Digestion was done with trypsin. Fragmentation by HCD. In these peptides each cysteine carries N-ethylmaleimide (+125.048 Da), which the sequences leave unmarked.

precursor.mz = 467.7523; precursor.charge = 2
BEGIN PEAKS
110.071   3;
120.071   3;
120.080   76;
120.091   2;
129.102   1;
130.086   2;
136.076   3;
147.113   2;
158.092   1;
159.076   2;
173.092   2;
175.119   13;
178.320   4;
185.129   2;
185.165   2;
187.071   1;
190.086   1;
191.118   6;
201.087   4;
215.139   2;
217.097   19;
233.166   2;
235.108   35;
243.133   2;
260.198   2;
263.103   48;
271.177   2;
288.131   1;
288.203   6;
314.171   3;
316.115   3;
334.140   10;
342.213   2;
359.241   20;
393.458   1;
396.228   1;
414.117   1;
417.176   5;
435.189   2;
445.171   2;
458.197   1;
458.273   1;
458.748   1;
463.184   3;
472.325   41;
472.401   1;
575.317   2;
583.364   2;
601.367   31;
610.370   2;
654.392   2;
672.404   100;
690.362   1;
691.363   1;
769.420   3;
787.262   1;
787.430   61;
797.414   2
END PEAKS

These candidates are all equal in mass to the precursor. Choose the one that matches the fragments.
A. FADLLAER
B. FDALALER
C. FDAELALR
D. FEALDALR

C fits best. Matched b and y ions per candidate: 4 for A, 6 for B, 10 for C and 4 for D.

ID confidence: high, 99%
Fragment assignments: 672.404 -> y6+; 120.080 -> F immonium; 787.430 -> y7+; 263.103 -> b2+; 472.325 -> y4+; 235.108 -> a2+; 601.367 -> y5+; 359.241 -> y3+; 175.119 -> y1+; 334.140 -> b3+; 288.203 -> y2+; 201.087 -> internal-AE; 769.420 -> y7-H2O+; 316.115 -> internal-DAE; 463.184 -> b4+; 314.171 -> internal-AEL; 173.092 -> internal-AE-CO; 271.177 -> y2-NH3+; 654.392 -> y6-H2O+; 435.189 -> a4+; 243.133 -> internal-EL; 342.213 -> y3-NH3+; 445.171 -> b4-H2O+; 185.129 -> internal-LA; 215.139 -> internal-EL-CO; 159.076 -> internal-DA-CO; 458.748 -> parent-H2O++; 158.092 -> y1-NH3+; 187.071 -> internal-DA